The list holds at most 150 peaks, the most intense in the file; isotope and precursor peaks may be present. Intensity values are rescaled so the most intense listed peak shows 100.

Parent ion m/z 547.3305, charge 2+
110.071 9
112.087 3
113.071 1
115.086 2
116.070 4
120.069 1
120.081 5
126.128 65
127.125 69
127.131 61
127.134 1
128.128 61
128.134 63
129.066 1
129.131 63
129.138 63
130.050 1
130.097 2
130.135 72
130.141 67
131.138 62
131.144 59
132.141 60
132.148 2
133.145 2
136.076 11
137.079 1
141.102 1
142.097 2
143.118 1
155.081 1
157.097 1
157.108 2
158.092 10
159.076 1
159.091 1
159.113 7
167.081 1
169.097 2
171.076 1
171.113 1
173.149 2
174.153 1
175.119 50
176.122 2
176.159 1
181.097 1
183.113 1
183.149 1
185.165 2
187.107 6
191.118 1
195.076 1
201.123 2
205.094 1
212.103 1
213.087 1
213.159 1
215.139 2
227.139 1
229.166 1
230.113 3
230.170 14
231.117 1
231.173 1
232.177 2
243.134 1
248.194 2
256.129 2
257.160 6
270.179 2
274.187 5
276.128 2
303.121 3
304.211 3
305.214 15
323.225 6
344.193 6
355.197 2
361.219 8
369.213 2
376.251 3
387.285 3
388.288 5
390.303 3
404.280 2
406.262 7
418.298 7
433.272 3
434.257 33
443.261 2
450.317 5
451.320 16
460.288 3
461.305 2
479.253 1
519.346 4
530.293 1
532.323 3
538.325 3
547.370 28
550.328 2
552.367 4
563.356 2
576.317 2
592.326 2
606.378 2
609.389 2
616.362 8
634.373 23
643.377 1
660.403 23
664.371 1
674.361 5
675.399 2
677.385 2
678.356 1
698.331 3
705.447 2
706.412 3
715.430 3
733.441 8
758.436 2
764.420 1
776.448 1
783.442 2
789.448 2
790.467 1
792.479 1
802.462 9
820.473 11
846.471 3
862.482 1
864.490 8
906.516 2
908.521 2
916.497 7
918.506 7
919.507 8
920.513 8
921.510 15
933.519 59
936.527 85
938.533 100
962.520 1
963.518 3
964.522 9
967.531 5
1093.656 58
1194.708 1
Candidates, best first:
1) (+304.21)-ELSVSVR [98%]
Modified residues: a TMTpro tag on the N-terminus
Formula: C41[13C]7H85N11[15N]2O15
Monoisotopic mass: 1092.6464 Da
Precursor error: +0.1 ppm
Intensity explained: 65%
Source protein: Utrophin (Utrn, E9Q6R7)
Position in protein: 565-571
Species: Mus musculus
Neutral mass: 1092.646 Da
Matched peaks:
| m/z | ion |
|---|---|
| 130.135 | reporter |
| 127.125 | reporter |
| 130.141 | reporter |
| 126.128 | reporter |
| 129.138 | reporter |
| 129.131 | reporter |
| 128.134 | reporter |
| 131.138 | reporter |
| 127.131 | reporter |
| 128.128 | reporter |
| 132.141 | reporter |
| 131.144 | reporter |
| 1093.656 | precursor |
| 175.119 | y1 |
| 434.257 | b1 |
| 660.403 | y6 |
| 634.373 | b3 |
| 305.214 | tag ion |
| 820.473 | b5 |
| 158.092 | y1-NH3 |
| 802.462 | b5-H2O |
| 361.219 | y3 |
| 733.441 | b4 |
| 616.362 | b3-H2O |
| 406.262 | a1 |
| 344.193 | y3-NH3 |
| 257.160 | y2-NH3 |
| 274.187 | y2 |
| 519.346 | a2 |
| 460.288 | y4 |
| 715.430 | b4-H2O |
| 112.087 | immonium R-NH3 |
| 538.325 | precursor-H2O²⁺ |
| 606.378 | a3 |
| 705.447 | a4 |
| 176.122 | y1 iso1 |
| 443.261 | y4-NH3 |
| 132.148 | reporter |
| 133.145 | reporter |
| 157.108 | y1-H2O |
| 643.377 | y6-NH3 |
| 530.293 | y5-NH3 |
| 127.134 | reporter |
| 792.479 | a5 |

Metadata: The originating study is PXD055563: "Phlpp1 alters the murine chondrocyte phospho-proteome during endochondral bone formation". Sample origin: Mus musculus. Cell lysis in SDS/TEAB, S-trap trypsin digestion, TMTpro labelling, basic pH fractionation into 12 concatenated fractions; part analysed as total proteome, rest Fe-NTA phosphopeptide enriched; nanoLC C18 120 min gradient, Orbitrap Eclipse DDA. The sample: material: chondrocytes; extract: total protein (unenriched); fraction: 12. The digesting enzyme was trypsin.